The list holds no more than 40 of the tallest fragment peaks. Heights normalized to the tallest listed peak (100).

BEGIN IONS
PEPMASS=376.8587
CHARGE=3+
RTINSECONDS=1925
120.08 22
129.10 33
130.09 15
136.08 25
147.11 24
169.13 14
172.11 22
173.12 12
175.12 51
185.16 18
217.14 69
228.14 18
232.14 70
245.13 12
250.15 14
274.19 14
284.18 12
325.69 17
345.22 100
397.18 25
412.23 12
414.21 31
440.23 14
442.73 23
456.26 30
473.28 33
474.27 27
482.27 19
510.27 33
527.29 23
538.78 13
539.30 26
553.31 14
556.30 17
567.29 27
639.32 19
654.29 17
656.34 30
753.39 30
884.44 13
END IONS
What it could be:
#1 MIMNNIQHK 0.99
Mods: none
Precursor mass error: -3.3 ppm
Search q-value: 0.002
Assigned peaks: y1 = 147.11; y2 = 284.18; y3 = 412.23; y6 = 753.39; y7 = 884.44; y7^2 = 442.73; b2 = 245.13; y1-18 = 129.10; y1-17 = 130.09; a2 = 217.14
Likely also present: QRELEQLGR (3+), giving y1 = 175.12; y2 = 232.14; y3 = 345.22; b3 = 414.21; y4 = 473.28; b4 = 527.29; b5 = 656.34

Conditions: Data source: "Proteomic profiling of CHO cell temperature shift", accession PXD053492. Biological source: Cricetulus griseus. Sample conditions: strain: CHO-K1 (monoclonal antibody producing); material: cells; medium: SFM-II; treatment: temperature shift to 31 °C. Digestion enzyme: trypsin. Fragmentation by HCD; spectra measured on Orbitrap Eclipse.